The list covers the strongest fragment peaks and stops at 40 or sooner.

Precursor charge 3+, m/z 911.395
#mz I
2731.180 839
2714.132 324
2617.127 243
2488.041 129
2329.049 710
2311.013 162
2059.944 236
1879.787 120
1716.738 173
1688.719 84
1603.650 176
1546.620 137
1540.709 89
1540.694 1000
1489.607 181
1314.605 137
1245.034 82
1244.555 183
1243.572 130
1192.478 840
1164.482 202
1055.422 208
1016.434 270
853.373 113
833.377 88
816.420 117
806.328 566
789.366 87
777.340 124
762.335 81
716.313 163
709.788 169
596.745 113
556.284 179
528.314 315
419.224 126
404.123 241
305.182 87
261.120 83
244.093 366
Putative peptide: DQC(cam)PGDRPEHPEAGGIYHC(cam)HNSAK
ID confidence: high
Calculated monoisotopic mass: 2731.1616 Da | Share of listed intensity explained: 69% | Cleavages seen: 16 of 23 | Source protein: Proton-coupled zinc antiporter SLC30A8 (Slc30a8, Q8BGG0) | Position in protein: 34-57 | Measured neutral mass: 2731.163 Da
Ion assignments:
| m/z | ion |
|---|---|
| 244.093 | b(2) |
| 305.182 | y(3) |
| 404.123 | b(3) |
| 419.224 | y(4) |
| 556.284 | y(5) |
| 596.745 | b(10)++ |
| 709.788 | b(12)++ |
| 716.313 | y(6) |
| 762.335 | y(14)-NH3++ |
| 853.373 | y(7) |
| 1016.434 | y(8) |
| 1055.422 | b(9) |
| 1164.482 | a(10) |
| 1192.478 | b(10) |
| 1243.572 | y(11) |
| 1245.034 | y(22)++ |
| 1314.605 | y(12) |
| 1489.607 | b(13) |
| 1540.694 | y(14) |
| 1546.620 | b(14) |
| 1603.650 | b(15) |
| 1716.738 | b(16) |
| 1879.787 | b(17) |
| 2059.944 | y(18) |
| 2311.013 | y(21)-H2O |
| 2329.049 | y(21) |
| 2617.127 | y(23) |

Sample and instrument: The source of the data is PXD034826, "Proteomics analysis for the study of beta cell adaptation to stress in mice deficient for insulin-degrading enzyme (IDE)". Organism(s): Mus musculus. Conditions of this sample: strain: NOD; material: pancreatic islets. Proteins were digested with trypsin. MS used: timsTOF. Fragment peaks have been charge-reduced to 1+ wherever their charge could be determined.